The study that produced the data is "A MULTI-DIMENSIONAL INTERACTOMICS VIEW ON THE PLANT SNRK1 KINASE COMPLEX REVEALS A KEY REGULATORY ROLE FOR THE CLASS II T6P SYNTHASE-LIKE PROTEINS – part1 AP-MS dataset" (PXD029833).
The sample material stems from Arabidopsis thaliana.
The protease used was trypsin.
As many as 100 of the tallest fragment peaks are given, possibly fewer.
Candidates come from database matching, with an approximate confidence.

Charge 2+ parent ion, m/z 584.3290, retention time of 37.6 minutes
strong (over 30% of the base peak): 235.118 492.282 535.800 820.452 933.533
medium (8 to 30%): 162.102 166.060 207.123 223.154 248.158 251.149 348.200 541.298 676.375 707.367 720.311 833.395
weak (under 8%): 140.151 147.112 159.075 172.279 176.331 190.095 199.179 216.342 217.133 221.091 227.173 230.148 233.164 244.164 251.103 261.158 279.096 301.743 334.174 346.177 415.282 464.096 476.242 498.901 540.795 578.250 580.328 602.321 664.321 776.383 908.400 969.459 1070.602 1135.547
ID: PHLLSQPFTK (prob. 0.99)
PTMs: none
Chemical formula: C55H86N14O14
Mass error: -1.2 ppm
Share of listed intensity explained: 72%
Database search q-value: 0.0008
Order not shown by the fragments: S5-Q6, P7-F8
Fragment annotation:
b2: 235.118
y8: 933.533
y4: 492.282
y7: 820.452
y9^2+: 535.800
y6: 707.367
y2: 248.158
b6: 676.375
b3: 348.200
a2: 207.123
int(HL-CO): 223.154
int(HL): 251.149
y1: 147.112
y9: 1070.602
int(PFT): 346.177
y2-H2O: 230.148
y5-H2O: 602.321
int(LL-CO): 199.179
int(LL): 227.173